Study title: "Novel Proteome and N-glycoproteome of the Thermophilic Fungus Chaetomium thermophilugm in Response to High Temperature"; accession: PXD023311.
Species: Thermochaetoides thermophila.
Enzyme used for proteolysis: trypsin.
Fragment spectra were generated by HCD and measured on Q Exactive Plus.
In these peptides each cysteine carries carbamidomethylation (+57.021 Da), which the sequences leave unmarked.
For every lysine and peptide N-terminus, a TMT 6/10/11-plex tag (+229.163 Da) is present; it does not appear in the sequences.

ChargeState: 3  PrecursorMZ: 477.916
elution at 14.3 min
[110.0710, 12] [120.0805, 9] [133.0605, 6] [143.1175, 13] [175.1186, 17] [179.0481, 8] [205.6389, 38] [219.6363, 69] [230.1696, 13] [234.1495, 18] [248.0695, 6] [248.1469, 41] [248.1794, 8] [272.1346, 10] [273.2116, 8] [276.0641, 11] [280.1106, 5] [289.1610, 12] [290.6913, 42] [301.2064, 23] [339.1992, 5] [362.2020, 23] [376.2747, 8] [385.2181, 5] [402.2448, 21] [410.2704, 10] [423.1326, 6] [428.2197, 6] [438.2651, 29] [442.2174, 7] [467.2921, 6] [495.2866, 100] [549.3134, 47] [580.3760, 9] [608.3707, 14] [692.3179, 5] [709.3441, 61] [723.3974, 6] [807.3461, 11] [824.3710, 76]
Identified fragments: y1 175.12; y2 289.16; y3 402.24; y4 549.31; y5 709.34; y6 824.37; b1 301.21; b2 438.27; b2^2+ 219.64; b3 495.29; b3^2+ 248.15; b4 608.37; b5 723.40; b5^2+ 362.20; b6^2+ 442.22; y2-17 272.13; y3-17 385.22; y5-17 692.32; y6-17 807.35; a1 273.21; a2 410.27; a3 467.29; a4 580.38; N(deam)C-28 internal 248.07; N(deam)C internal 276.06; N(deam)CF internal 423.13; imm. H 110.07; imm. F 120.08; cleaved tag 230.17
Top candidate: AHGIN(deam)CFINR
Probability: 0.99
Molecular formula: C59[13C]4H99N18[15N]O17S
From protein: T-complex protein 1 subunit beta (CTHT_0000220, G0RXS5)
Species: Chaetomium thermophilum
Observed mass: 1430.726 Da